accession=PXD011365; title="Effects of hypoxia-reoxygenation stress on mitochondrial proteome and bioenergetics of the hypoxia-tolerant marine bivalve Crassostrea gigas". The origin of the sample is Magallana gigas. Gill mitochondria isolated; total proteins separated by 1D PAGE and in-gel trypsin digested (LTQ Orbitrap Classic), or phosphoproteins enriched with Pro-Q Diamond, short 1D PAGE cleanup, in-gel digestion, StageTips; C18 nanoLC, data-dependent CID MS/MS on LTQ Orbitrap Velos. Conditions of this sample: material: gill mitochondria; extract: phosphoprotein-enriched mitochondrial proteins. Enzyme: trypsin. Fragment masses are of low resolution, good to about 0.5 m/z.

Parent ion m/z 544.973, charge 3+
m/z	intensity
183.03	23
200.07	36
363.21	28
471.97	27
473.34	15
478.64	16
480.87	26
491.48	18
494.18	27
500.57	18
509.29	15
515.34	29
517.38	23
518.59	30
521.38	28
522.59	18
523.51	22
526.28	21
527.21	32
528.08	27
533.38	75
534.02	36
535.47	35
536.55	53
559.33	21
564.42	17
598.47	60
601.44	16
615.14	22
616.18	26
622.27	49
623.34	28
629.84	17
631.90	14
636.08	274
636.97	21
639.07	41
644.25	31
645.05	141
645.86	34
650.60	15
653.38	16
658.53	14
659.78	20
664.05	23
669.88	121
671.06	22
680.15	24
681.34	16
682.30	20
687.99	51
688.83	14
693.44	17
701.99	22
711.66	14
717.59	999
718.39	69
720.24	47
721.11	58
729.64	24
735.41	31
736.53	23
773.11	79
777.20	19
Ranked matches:
  AQYPIAEMVELLKK, probability 90%
Bonds covered: 3 of 13
Order taken from the database: A1-Q2, P4-A6, E7-K14
Interpreted peaks: 717.59 is y12^2, 636.08 is y11^2, 200.07 is b2, 644.25 is b6, 363.21 is b3